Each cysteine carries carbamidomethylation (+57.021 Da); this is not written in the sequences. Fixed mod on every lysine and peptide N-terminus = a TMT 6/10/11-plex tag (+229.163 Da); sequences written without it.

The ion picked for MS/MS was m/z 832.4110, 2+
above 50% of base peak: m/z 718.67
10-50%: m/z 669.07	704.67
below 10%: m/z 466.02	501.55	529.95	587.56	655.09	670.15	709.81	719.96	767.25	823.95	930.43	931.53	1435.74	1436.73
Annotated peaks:
930.43 b7
501.55 b8++
587.56 b10++
669.07 b11++
1435.74 b12
718.67 b12++
767.25 b13++
Rank 1: AFGCAGHAGDYVPL
ID confidence: 98%
Share of listed intensity explained: 79%
Cleavages seen: 6 of 13

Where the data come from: Organism of origin: Paratrimastix pyriformis. Sample details: material: cells; tmt channels: differential centrifugation subcellular fractions (LOPIT). The peptides come from proteins digested with trypsin. MS instrument: Orbitrap Fusion | fragmentation: CID. Fragments were measured at unit resolution, so match them within 0.5 m/z.